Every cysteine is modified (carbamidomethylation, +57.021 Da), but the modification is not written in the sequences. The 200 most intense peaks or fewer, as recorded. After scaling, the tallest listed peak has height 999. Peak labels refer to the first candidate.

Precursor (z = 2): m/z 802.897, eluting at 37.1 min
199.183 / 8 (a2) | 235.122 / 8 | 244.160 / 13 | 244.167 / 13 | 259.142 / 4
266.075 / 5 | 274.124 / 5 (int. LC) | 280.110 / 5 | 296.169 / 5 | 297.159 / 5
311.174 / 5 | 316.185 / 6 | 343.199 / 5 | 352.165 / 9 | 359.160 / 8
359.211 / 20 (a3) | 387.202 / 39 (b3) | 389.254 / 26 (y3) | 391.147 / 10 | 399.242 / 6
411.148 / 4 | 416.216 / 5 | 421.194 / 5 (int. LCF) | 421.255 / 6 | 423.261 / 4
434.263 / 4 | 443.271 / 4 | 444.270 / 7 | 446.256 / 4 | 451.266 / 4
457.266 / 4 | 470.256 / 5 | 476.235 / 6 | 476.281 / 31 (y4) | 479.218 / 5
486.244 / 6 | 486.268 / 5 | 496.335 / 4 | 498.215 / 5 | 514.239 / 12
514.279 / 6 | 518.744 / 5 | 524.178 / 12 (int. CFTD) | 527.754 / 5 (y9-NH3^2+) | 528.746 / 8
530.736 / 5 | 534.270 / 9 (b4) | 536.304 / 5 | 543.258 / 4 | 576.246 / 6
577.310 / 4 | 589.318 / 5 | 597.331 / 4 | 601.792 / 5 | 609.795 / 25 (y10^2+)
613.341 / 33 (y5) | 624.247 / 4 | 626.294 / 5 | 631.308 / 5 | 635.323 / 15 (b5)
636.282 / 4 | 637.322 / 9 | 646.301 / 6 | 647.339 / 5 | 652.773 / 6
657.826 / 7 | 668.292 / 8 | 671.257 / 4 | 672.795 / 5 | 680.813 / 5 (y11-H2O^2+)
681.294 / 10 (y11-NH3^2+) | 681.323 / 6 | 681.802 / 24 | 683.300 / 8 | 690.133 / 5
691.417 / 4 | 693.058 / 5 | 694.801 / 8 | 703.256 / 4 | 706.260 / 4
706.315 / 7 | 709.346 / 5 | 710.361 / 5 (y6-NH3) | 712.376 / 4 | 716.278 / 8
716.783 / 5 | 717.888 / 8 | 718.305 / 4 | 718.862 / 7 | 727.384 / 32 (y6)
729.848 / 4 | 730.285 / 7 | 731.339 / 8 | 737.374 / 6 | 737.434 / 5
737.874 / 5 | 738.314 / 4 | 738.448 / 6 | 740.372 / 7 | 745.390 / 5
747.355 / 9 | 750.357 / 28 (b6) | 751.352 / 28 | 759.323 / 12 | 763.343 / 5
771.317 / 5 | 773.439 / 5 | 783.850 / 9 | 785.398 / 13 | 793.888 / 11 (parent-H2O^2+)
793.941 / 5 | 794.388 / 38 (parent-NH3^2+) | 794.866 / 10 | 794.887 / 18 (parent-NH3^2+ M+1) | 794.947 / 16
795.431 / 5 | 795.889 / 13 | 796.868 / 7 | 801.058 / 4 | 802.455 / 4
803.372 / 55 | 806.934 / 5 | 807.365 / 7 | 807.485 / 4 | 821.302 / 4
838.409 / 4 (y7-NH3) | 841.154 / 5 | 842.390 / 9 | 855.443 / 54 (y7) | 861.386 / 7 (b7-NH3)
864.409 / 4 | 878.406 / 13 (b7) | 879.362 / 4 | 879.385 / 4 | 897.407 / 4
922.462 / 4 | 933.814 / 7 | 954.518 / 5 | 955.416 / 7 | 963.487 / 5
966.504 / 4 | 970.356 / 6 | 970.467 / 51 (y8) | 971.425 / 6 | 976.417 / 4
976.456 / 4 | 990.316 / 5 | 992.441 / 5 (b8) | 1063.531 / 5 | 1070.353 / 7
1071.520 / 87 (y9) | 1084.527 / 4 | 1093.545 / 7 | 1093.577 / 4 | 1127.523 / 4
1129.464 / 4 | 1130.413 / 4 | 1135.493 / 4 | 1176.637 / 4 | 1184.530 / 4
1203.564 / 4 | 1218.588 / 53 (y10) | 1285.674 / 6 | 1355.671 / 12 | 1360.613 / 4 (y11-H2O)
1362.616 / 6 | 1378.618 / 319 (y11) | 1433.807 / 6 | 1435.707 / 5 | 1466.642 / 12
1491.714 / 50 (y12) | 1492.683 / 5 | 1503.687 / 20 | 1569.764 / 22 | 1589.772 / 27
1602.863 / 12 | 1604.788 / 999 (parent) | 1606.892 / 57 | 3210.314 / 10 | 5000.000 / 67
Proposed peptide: LLCFTDQNHSTIR - confident, 99%
Chemical formula: C68H109N21O22S
Theoretical neutral mass: 1603.7777 Da
Matched intensity: 64%
Cleavages seen: 10 of 12

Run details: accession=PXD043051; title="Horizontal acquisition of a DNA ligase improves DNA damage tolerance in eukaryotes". This sample is of Adineta vaga origin. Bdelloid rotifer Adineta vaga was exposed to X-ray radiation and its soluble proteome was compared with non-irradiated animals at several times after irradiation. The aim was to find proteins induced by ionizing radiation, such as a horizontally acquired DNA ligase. Conditions of this sample: material: whole animal soluble protein extract. Proteolysis: trypsin. Data were collected on timsTOF Pro.